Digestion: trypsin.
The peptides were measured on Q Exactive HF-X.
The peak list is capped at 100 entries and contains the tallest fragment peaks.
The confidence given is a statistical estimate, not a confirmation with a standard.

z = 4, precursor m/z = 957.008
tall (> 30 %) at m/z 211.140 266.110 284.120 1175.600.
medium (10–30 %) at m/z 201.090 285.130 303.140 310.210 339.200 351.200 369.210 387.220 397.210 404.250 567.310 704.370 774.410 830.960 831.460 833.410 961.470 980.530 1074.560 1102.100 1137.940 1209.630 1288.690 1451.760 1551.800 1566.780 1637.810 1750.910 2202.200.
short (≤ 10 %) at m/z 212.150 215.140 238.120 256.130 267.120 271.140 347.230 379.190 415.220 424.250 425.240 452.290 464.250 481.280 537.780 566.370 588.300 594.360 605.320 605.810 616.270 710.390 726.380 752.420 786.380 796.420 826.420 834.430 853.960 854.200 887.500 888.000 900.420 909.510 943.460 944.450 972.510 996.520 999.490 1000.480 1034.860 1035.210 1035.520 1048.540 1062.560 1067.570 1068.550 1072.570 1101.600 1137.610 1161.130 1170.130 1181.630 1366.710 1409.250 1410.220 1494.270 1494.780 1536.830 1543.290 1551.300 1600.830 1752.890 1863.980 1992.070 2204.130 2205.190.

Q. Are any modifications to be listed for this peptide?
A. None.

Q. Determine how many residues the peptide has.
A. Peptide length = 34 residues.

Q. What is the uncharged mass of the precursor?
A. Taking the proton mass 1.00728 off the m/z and then multiplying by 4 gives 3824.003 Da.

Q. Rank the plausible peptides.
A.
1. EATIPIVNGLSDLYHPIQILADYLTLQEHYGSLK (firm)

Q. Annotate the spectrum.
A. b2 201.090; TI internal 215.140; VNG internal 271.140; b3-H2O 284.120; PIV internal 310.210; PIQ internal 339.200; y3 347.230; y4-NH3 387.220; b4-H2O 397.210; y4 404.250; b4 415.220; PIQI internal 452.290; PIVNG internal 481.280; y9++ 537.780; y5 567.310; y10++ 588.300; PIVNGL internal 594.360; y6 704.370; y12++ 726.380; y7 833.410; y8-H2O 943.460; y8-NH3 944.450; y8 961.470; b18-H2O++ 972.510; y17++ 996.520; y28+++ 1067.570; y9 1074.560; y19++ 1101.600; y19++ M+1 1102.100; y30+++ 1137.610; y30+++ M+1 1137.940; y20-H2O++ 1161.130; y20++ 1170.130; y10 1175.600; y11 1288.690; y24++ 1409.250; y12 1451.760; y26++ 1494.270; y26++ M+1 1494.780; y27++ 1551.300; y27++ M+1 1551.800; y13 1566.780; y28++ 1600.830; y14 1637.810; y15 1750.910; y16 1863.980; y17 1992.070; y19 2202.200

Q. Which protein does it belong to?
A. Ornithine transcarbamylase, mitochondrial (Otc, P00481), residues 154 to 187.

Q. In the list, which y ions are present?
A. y3, y4, y5, y6, y7, y8, y9, y10, y11, y12, y13, y14, y15, y16, y17, y19, y20, y24, y26, y27, y28 and y30.